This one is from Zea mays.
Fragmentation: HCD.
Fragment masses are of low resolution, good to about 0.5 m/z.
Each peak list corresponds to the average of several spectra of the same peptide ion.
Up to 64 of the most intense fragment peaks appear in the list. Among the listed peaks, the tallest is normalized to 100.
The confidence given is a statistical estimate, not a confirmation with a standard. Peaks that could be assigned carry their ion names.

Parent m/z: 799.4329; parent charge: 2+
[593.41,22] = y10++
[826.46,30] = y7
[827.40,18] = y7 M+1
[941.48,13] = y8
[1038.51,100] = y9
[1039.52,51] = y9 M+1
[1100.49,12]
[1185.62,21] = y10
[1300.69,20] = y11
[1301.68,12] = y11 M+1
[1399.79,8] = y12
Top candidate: TPVDFPDAKPEILR (0.90)
Modifications: none
Elemental formula: C73H116N18O22
Calculated mass: 1596.8512 Da
Cleavages seen: 6 of 13
Stretches of unproven order: T1-P2, A8-R14